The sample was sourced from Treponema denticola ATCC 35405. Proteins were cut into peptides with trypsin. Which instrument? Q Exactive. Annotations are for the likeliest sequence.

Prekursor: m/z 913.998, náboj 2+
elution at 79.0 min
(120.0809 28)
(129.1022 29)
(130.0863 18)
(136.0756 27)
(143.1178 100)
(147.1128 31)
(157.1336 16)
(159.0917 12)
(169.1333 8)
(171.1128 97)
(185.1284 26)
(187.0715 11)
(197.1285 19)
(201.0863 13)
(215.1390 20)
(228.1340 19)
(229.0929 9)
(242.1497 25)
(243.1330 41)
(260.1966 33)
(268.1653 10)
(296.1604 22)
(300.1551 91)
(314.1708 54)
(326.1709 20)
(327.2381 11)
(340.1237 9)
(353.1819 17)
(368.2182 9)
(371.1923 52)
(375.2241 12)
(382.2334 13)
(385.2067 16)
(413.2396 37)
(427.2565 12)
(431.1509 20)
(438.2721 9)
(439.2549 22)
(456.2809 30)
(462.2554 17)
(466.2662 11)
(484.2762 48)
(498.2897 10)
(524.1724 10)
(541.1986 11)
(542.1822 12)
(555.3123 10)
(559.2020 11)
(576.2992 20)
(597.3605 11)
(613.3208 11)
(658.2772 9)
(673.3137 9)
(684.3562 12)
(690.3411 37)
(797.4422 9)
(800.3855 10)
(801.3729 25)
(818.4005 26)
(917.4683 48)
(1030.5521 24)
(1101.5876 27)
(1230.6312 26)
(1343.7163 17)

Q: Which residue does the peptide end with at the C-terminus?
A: Lysine (K).

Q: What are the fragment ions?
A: 147.1128 = y1 +K; 260.1966 = y2 +I; 375.2241 = y3 +D; 462.2554 = y4 +S; 576.2992 = y5 +N; 690.3411 = y6 +N; 818.4005 = y7 +Q; 917.4683 = y8 +V; 1030.5521 = y9 +I; 1101.5876 = y10 +A; 1230.6312 = y11 +E; 1343.7163 = y12 +I; 171.1128 = b2 +GI; 300.1551 = b3 +E; 413.2396 = b4 +L; 484.2762 = b5 +A; 597.3605 = b6 +I; 797.4422 = b8 +EA; 129.1022 = y1-18; 130.0863 = y1-17; 673.3137 = y6-17; 800.3855 = y7-18; 801.3729 = y7-17; 466.2662 = b5-18; 143.1178 = a2; 456.2809 = a5; 157.1336 = internal LA-28; 185.1284 = internal LA; 201.0863 = internal EA; 215.1390 = internal IE-28; 228.1340 = internal VQ; 229.0929 = internal NN; 243.1330 = internal IE; 296.1604 = internal ELA-18; 314.1708 = internal ELA; 385.2067 = internal AIEA; 427.2565 = internal IELA; 431.1509 = internal NNSD

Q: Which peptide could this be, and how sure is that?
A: GIELAIEAIVQNNSDIK (0.99)

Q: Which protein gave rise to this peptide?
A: Pyrrolidone-carboxylate peptidase (pcp, Q73RB6), residues 194 to 210.

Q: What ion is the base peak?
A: The m/z 143.1178 peak is a2, meaning the first 2 residues (GI), charge 1+, minus CO.